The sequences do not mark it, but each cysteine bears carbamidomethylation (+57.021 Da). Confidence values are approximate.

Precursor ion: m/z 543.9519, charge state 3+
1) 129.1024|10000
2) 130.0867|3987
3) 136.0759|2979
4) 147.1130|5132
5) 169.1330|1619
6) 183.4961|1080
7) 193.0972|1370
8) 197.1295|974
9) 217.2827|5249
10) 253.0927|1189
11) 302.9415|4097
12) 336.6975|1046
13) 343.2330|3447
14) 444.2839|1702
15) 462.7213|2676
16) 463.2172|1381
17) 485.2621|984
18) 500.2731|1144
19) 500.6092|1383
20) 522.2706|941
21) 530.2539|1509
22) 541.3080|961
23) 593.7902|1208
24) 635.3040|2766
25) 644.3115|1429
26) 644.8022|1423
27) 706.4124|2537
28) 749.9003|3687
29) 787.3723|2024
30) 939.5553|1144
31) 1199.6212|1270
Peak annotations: y1 at 147.1130 | y3 at 343.2330 | y4 at 444.2839 | y6 at 706.4124 | y11 at 1199.6212 | y15++ at 749.9003 | y15+++ at 500.2731 | b9 at 787.3723 | b10++ at 462.7213 | b12++ at 593.7902 | b13++ at 644.3115 | y1-H2O at 129.1024 | y1-NH3 at 130.0867 | b13-H2O++ at 635.3040 | int PV-CO at 169.1330 | int PV at 197.1295 | int DH at 253.0927 | Imm-Y at 136.0759 | y15+++ isotope at 500.6092
Best hit: MGGGKGAIDHYVTPVK
Assignment confidence: 0.90
Close rivals: none
Mods: none
Chemical formula: C72H116N20O21S
Cleavages seen: 7 of 15
Source protein: Large ribosomal subunit protein uL16m (MRPL16, Q9NX20)
Position in protein: 140-155
Protein's organism: Homo sapiens
Order not fixed by the main ion series: G2-K5, G6-D9, Y11-V12, P14-V15

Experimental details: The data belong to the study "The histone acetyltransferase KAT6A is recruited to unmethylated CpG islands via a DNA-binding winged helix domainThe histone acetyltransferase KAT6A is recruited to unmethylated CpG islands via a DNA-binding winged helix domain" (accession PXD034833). Taxon: Homo sapiens. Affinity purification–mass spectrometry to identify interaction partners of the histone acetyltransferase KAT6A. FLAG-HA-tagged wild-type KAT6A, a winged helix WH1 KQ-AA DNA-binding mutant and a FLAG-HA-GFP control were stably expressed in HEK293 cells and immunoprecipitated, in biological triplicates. Sample conditions: strain: HEK293; material: cells; extract: FLAG immunoprecipitation. The peptides result from digestion with trypsin. Note that the data were acquired on Q Exactive HF with HCD fragmentation.